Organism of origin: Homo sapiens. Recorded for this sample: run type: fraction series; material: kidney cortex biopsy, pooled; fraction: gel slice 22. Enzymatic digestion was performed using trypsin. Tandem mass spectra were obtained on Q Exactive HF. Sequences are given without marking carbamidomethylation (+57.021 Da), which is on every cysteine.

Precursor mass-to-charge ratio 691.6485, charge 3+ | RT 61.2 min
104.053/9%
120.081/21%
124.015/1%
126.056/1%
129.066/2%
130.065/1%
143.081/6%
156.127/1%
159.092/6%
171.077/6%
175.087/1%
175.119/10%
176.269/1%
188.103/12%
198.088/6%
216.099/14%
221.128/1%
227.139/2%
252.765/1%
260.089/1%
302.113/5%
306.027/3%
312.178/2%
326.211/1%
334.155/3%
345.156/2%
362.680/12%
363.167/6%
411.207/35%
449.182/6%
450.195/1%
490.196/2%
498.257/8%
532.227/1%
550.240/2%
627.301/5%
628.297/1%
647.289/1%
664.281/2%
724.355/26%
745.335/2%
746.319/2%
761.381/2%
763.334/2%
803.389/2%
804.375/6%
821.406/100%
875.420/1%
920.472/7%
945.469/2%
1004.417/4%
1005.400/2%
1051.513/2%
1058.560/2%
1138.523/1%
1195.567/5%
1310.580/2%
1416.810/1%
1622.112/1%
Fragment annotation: 175.119 [y1] | 312.178 [y2] | 498.257 [y3] | 627.301 [y4] | 724.355 [y5] | 362.680 [y5 2+] | 821.406 [y6] | 411.207 [y6 2+] | 920.472 [y7] | 1051.513 [y8] | 1195.567 [y10] | 216.099 [b2] | 363.167 [b3] | 763.334 [b6] | 803.389 [y6-H2O] | 804.375 [y6-NH3] | 647.289 [y11-NH3 2+] | 198.088 [b2-H2O] | 345.156 [b3-H2O] | 745.335 [b6-H2O] | 746.319 [b6-NH3] | 1004.417 [b9-H2O] | 1005.400 [b9-NH3] | 188.103 [a2] | 260.089 [DGS internal] | 302.113 [WD internal] | 334.155 [FW internal] | 449.182 [FWD internal] | 550.240 [PEWH internal] | 104.053 [imm M] | 120.081 [imm F] | 159.092 [imm W]
Peptide call: NTFWDVDGSMVPPEWHR [0.99]
PTMs: none
Formula: C94H129N25O27S
Mass error: +1.3 ppm
Cleavages seen: 12 of 16
Species: Homo sapiens
Order not shown by the fragments: N1-T2, W4-V6, G8-S9